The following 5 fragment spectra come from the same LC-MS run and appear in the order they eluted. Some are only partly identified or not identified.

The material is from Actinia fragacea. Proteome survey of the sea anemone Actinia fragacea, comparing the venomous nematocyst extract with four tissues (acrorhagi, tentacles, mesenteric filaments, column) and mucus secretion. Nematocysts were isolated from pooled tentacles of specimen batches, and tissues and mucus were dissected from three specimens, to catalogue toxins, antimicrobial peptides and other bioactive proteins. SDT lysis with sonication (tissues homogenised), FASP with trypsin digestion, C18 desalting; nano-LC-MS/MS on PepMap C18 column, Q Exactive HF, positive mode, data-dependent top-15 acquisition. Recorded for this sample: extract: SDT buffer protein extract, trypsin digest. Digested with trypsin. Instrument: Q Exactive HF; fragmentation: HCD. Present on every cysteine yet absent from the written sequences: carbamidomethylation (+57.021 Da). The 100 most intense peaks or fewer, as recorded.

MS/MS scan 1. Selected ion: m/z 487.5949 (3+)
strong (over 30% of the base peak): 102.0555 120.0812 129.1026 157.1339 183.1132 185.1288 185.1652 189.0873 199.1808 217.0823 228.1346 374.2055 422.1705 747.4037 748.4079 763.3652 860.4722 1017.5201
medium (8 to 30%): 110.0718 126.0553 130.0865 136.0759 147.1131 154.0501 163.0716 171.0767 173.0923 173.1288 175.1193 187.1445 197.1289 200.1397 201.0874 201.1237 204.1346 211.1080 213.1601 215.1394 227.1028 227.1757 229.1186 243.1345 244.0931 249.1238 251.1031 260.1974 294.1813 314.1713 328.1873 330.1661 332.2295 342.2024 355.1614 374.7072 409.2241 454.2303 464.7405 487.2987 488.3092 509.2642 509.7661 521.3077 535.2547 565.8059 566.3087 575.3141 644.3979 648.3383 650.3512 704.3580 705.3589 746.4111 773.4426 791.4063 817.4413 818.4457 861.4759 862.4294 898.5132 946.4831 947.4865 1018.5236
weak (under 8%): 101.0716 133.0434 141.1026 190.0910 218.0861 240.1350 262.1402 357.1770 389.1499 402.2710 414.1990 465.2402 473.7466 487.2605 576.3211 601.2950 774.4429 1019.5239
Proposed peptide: SEILAELENEKGK at M+1 - very high, 99%
Ions assigned: immonium E 102.0555 | y1-H2O 129.1026 | y1-NH3 130.0865 | y1 147.1131 | a2 189.0873 | a2 13C 190.0910 | y2 204.1346 | b2 217.0823 | b2 13C 218.0861 | internal LAE 314.1713 | b3 330.1661 | y3 332.2295 | internal LEN 357.1770 | y7^2 409.2241 | y8-H2O^2 464.7405 | y8-H2O^2 13C 465.2402 | y8^2 473.7466 | p^3 487.2605 | y9^2 509.2642 | y9^2 13C 509.7661 | y10^2 565.8059 | y10^2 13C 566.3087 | y5 575.3141 | y5 13C 576.3211 | y6 704.3580 | y6 13C 705.3589 | y7 817.4413 | y7 13C 818.4457 | y8 946.4831 | y8 13C 947.4865 | y9 1017.5201 | y9 13C 1018.5236 | y9 13C2 1019.5239

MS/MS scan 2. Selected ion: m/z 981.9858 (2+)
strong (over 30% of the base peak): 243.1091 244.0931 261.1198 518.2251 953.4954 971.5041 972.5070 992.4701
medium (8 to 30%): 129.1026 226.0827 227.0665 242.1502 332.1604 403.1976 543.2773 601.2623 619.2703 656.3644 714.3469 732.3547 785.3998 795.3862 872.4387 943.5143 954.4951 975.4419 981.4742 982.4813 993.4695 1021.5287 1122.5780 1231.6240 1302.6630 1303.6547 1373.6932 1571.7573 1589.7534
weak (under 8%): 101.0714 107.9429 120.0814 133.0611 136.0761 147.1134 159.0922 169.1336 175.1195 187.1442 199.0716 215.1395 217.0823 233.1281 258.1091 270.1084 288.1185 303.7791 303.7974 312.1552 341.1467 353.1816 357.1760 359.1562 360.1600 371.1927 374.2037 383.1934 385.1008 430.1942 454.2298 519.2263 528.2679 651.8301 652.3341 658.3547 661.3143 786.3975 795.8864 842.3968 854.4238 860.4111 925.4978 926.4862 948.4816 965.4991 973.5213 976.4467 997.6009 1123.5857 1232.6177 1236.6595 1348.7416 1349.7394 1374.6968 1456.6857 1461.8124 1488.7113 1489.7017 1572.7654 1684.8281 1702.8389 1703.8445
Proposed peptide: KGEDLLESVPYAADTIQN - very high, 99%
Ions assigned: immonium Q 101.0714 | y1 133.0611 | immonium Y 136.0761 | internal TI-CO 187.1442 | internal ES-H2O 199.0716 | internal TI 215.1395 | internal ES 217.0823 | internal IQ 242.1502 | y2-H2O 243.1091 | y2-NH3 244.0931 | internal AAD 258.1091 | y2 261.1198 | internal ADT-H2O 270.1084 | internal ADT 288.1185 | internal PYA 332.1604 | y3-NH3 357.1760 | internal AADT 359.1562 | y3 374.2037 | internal PYAA 403.1976 | b4 430.1942 | internal PYAAD 518.2251 | internal PYAAD 13C 519.2263 | b5 543.2773 | internal PYAADT 619.2703 | b12^2 651.8301 | b12^2 13C 652.3341 | b6 656.3644 | y6 661.3143 | y7-H2O 714.3469 | y7 732.3547 | b7 785.3998 | b7 13C 786.3975 | b15^2 795.3862 | b15^2 13C 795.8864 | b8-H2O 854.4238 | b8 872.4387 | a9 943.5143 | b9-H2O 953.4954 | b9-H2O 13C 954.4951 | b9 971.5041 | b9 13C 972.5070 | y9-NH3 975.4419 | y9-NH3 13C 976.4467 | y9 992.4701 | y9 13C 993.4695 | b11 1231.6240 | b11 13C 1232.6177 | b12 1302.6630 | b13 1373.6932 | b13 13C 1374.6968 | b14 1488.7113 | b15-H2O 1571.7573 | b15-H2O 13C 1572.7654 | b15 1589.7534 | b16-H2O 1684.8281 | b16 1702.8389 | b16 13C 1703.8445

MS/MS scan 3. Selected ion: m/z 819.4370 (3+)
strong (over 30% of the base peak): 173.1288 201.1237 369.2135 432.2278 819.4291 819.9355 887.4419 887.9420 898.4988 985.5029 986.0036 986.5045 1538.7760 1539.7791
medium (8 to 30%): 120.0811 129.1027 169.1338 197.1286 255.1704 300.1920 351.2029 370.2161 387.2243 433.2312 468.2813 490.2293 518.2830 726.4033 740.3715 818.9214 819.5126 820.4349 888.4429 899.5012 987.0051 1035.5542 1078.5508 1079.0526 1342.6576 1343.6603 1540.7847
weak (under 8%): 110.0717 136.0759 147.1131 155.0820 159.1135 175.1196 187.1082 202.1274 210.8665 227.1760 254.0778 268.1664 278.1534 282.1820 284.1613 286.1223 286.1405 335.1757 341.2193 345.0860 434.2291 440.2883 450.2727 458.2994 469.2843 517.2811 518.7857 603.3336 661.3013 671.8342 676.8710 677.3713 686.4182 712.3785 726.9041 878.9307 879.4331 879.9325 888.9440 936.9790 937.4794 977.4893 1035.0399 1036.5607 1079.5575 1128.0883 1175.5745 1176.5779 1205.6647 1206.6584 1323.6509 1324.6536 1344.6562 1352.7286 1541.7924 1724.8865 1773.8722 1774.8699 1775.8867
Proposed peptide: SLVSVPVPVYCRPLNLNDPGMK at M+1 - very high, 99%
Ions assigned: y1-H2O 129.1027 | immonium Y 136.0759 | y1 147.1131 | internal PG 155.0820 | internal VS-CO 159.1135 | internal VP-CO 169.1338 | a2 173.1288 | internal VS 187.1082 | internal VP 197.1286 | b2 201.1237 | b2 13C 202.1274 | y2 278.1534 | b3-H2O 282.1820 | internal SVP 284.1613 | internal PGM 286.1223 | b3 300.1920 | y3 335.1757 | internal LNL 341.2193 | b4-H2O 369.2135 | b4-H2O 13C 370.2161 | b4 387.2243 | y4 432.2278 | y4 13C 433.2312 | b5-H2O 468.2813 | b5-H2O 13C 469.2843 | y6 661.3013 | y15-NH3^2 878.9307 | y15-NH3^2 13C 879.4331 | y15-NH3^2 13C2 879.9325 | y15^2 887.4419 | y15^2 13C 887.9420 | y15^2 13C2 888.4429 | y15^2 13C3 888.9440 | y16^2 936.9790 | y16^2 13C 937.4794 | y17^2 985.5029 | y17^2 13C 986.0036 | y17^2 13C2 986.5045 | y17^2 13C3 987.0051 | y18^2 1035.0399 | y19^2 1078.5508 | y19^2 13C 1079.0526 | y19^2 13C2 1079.5575 | y20^2 1128.0883 | y15 1773.8722 | y15 13C 1774.8699 | y15 13C2 1775.8867

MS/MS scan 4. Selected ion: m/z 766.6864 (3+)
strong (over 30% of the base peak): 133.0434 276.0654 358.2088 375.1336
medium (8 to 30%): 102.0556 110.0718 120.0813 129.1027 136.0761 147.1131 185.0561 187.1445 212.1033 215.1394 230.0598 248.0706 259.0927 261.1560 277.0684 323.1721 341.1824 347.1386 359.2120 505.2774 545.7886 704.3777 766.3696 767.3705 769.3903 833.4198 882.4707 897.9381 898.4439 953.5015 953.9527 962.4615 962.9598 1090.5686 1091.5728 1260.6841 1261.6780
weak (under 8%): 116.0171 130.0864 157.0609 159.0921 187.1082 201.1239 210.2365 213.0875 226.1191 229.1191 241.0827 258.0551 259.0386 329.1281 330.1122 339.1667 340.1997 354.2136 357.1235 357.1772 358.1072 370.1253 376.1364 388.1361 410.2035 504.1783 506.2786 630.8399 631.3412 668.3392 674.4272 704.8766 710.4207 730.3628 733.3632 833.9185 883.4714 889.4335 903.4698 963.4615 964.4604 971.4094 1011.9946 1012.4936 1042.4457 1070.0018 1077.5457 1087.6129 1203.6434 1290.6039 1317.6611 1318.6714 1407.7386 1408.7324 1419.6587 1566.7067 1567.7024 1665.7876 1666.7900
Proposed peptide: unassigned

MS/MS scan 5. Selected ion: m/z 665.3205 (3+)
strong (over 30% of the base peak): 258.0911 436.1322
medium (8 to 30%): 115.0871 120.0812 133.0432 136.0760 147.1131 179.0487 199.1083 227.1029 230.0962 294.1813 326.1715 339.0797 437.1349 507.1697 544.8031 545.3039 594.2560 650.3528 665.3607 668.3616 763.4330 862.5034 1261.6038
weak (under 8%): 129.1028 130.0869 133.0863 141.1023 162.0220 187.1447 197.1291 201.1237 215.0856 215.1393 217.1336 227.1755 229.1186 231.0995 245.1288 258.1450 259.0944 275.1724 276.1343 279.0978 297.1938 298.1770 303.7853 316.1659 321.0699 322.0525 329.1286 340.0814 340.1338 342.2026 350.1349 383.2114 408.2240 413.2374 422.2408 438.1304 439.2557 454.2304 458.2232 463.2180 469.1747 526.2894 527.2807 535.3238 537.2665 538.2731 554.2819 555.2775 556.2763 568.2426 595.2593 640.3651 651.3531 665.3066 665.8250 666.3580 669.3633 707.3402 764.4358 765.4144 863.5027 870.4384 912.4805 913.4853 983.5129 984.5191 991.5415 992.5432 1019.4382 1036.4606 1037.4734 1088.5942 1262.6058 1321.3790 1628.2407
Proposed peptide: ITEGGPLPFAYDILAPCC - very high, 99%
Ions assigned: immonium F 120.0812 | immonium C(cam) 133.0432 | immonium Y 136.0760 | y1 179.0487 | a2 187.1447 | b2-H2O 197.1291 | internal DI-CO 201.1237 | b2 215.1393 | internal PF-CO 217.1336 | internal IL 227.1755 | internal DI 229.1186 | internal PC-CO 230.0962 | internal TE 231.0995 | internal PF 245.1288 | internal PC 258.0911 | internal PC 13C 259.0944 | internal YD 279.0978 | internal PFA 316.1659 | y2-H2O 321.0699 | b3-H2O 326.1715 | internal APC 329.1286 | y2 339.0797 | y2 13C 340.0814 | internal DIL 342.2026 | internal AYD 350.1349 | internal DILA 413.2374 | y3 436.1322 | y3 13C 437.1349 | b5 458.2232 | internal AYDI 463.2180 | y4 507.1697 | a6 527.2807 | b6-H2O 537.2665 | b6-H2O 13C 538.2731 | b6 555.2775 | b6 13C 556.2763 | internal PFAYD 594.2560 | internal PFAYD 13C 595.2593 | a7 640.3651 | b7-H2O 650.3528 | b7-H2O 13C 651.3531 | b7 668.3616 | b7 13C 669.3633 | internal PFAYDI 707.3402 | b8 765.4144 | b9 912.4805 | b9 13C 913.4853 | b10 983.5129 | b10 13C 984.5191 | b12 1261.6038 | b12 13C 1262.6058